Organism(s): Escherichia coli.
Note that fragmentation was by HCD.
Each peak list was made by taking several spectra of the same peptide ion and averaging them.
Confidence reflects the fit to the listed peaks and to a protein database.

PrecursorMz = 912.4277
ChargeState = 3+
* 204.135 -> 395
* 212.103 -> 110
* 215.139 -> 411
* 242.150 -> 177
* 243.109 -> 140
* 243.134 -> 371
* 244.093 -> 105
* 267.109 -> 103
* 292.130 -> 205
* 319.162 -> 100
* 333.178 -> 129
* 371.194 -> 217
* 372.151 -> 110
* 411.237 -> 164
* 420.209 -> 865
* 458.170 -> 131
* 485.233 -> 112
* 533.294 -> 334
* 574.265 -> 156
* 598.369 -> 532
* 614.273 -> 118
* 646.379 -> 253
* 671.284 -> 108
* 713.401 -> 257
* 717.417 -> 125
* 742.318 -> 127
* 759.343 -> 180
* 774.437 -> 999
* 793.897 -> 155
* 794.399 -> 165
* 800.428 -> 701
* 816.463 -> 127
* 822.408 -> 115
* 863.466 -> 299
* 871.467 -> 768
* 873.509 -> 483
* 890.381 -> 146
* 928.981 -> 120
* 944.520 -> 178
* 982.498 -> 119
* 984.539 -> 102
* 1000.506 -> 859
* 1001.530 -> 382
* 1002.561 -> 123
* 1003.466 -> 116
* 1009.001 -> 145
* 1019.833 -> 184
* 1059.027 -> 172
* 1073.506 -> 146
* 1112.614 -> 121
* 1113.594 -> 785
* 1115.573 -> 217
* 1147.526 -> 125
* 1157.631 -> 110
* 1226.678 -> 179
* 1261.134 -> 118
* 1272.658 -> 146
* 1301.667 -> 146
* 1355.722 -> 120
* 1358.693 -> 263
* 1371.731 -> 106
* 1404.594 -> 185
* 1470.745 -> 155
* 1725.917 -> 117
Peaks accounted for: 204.135 (y2), 212.103 (b3-H2O), 242.150 (internal-GAL), 333.178 (y3), 372.151 (internal-DQQ), 420.209 (y4), 458.170 (b5-H2O), 533.294 (y5), 646.379 (y6), 717.417 (y7), 774.437 (y8), 793.897 (y16^2+), 794.399 (y16^2+ isotope), 822.408 (y17^2+), 873.509 (y9), 984.539 (y10-NH3), 1301.667 (y13), 1358.693 (y14)
Sequence: ATGMN[Deamidated]VN[Deamidated]AMLSGPMGGDQQVGALISEGK
Confidence: 90%
Modifications: deamidation on N5 and deamidation on N7; Elemental formula: C112H187N31O42S3; Theoretical neutral mass: 2734.2612 Da; Matched intensity: 33%; Protein match: Methylglyoxal synthase (mgsA, P0A731)